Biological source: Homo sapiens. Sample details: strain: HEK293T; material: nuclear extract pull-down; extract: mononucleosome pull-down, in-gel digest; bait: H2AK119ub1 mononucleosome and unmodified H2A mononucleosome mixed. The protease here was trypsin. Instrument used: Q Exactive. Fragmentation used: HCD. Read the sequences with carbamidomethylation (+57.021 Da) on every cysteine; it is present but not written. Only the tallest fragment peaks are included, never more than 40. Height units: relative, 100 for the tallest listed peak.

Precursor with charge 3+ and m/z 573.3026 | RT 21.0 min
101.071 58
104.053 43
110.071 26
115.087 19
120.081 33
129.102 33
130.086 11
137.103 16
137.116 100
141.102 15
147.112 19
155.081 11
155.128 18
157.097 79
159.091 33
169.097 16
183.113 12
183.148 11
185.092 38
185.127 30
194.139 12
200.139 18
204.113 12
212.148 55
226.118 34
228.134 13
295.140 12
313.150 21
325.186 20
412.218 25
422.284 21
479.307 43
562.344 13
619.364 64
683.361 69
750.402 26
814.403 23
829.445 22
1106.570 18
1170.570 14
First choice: SPQVK[+8.0142]PASTMGM[+15.9949]GPLGK[+8.0142] (0.98)
Mods: a heavy SILAC label on K5, oxidation on M12 and a heavy SILAC label on K17
Chemical formula: C60[13C]12H124N16[15N]4O23S2
Monoisotopic mass: 1716.8874 Da
Error: -0.8 ppm
Share of listed intensity explained: 67%
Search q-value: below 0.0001
Species: Homo sapiens
Residues the ladder does not order: S1-P2, P6-T9, G11-M12, P14-L15
Assignments: [(101.071, "imm(Q)"), (104.053, "imm(M)"), (137.116, "y1-H2O"), (155.128, "y1"), (157.097, "a2"), (185.092, "b2"), (194.139, "y2-H2O"), (212.148, "y2"), (295.140, "b3-H2O"), (313.150, "b3"), (325.186, "int PQV"), (412.218, "b4"), (422.284, "y4"), (479.307, "y5"), (562.344, "y6-CH4SO"), (619.364, "y7-CH4SO"), (683.361, "y7"), (750.402, "y8-CH4SO"), (814.403, "y8"), (1106.570, "y12-CH4SO"), (1170.570, "y12")]